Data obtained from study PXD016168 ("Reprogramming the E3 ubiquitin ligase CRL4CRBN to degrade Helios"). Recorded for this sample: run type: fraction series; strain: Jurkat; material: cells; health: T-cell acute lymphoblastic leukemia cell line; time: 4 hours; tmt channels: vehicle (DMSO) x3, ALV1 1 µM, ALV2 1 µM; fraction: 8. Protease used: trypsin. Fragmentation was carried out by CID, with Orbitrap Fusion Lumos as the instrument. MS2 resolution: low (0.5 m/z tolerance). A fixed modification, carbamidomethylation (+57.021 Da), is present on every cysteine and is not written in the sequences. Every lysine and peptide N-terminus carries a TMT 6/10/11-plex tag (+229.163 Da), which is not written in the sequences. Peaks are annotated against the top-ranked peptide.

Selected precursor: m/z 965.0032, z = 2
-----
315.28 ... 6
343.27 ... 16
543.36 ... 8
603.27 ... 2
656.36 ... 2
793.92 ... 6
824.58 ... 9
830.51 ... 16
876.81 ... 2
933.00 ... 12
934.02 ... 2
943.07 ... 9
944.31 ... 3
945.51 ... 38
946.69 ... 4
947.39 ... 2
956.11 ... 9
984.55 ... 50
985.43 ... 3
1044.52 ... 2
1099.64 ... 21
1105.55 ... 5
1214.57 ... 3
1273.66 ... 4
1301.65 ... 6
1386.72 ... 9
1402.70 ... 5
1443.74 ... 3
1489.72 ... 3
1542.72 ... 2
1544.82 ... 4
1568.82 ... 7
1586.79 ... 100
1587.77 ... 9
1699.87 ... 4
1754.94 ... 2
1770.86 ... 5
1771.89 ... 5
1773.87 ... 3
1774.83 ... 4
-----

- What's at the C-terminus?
  Arginine, written R.

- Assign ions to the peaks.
  y5+ at 543.36 | y6+ +I at 656.36 | y8+ +PA at 824.58 | y9+ +C at 984.55 | y10+ +D at 1099.64 | y11+ +D at 1214.57 | y12+ +S at 1301.65 | y13+ +T at 1402.70 | y14+ +S at 1489.72 | y15+ +P at 1586.79 | y15++ at 793.92 | b1+ +L at 343.27 | b6+ at 830.51 | b7+ +D at 945.51 | b8+ +C at 1105.55 | b10+ +PA at 1273.66 | b11+ +I at 1386.72 | b12+ +G at 1443.74 | b13+ +T at 1544.82 | b15+ +PL at 1754.94 | y15-H2O+ at 1568.82 | a1+ at 315.28 | precursor-H2O++ at 956.11 | b7+ isotope at 946.69 | y9+ isotope at 985.43 | y15+ isotope at 1587.77

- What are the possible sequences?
  LPSTSDDCPAIGTPLR (99%)

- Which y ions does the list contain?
  y5, y6, y8, y9, y10, y11, y12, y13, y14 and y15.

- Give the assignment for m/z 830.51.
  m/z 830.51 is b6+: the first 6 residues (LPSTSD), charge 1+.